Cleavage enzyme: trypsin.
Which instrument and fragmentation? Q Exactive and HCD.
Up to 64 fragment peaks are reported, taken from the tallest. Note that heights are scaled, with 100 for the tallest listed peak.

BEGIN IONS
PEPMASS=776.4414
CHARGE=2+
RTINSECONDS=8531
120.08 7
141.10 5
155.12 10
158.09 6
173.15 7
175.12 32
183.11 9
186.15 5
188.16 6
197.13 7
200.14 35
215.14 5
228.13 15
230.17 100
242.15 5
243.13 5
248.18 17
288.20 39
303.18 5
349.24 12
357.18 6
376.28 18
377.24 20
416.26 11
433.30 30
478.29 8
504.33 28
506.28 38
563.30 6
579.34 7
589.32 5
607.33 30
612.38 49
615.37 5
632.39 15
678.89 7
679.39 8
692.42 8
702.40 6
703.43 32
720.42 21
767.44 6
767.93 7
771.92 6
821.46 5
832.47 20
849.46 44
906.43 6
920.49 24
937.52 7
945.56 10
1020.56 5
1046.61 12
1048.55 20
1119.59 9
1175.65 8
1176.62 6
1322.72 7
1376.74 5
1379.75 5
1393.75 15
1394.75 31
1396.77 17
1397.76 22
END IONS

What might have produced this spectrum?
(tmt)-FETLQ(deam)AQAGK(tmt) 99%

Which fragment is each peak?
120.08 [immonium F]; 197.13 [TL-18 internal]; 215.14 [TL internal]; 230.17 [tag ion]; 243.13 [LQ(deam) internal]; 349.24 [a(1)]; 376.28 [y(1)]; 377.24 [b(1)]; 433.30 [y(2)]; 478.29 [a(2)]; 504.33 [y(3)]; 506.28 [b(2)]; 579.34 [a(3)]; 589.32 [b(3)-18]; 607.33 [b(3)]; 615.37 [y(4)-17]; 632.39 [y(4)]; 692.42 [a(4)]; 702.40 [b(4)-18]; 703.43 [y(5)]; 720.42 [b(4)]; 767.44 [precursor-18^2]; 767.93 [precursor-17^2]; 821.46 [a(5)]; 832.47 [y(6)]; 849.46 [b(5)]; 920.49 [b(6)]; 945.56 [y(7)]; 1020.56 [a(7)]; 1046.61 [y(8)]; 1048.55 [b(7)]; 1119.59 [b(8)]; 1175.65 [y(9)]; 1176.62 [b(9)]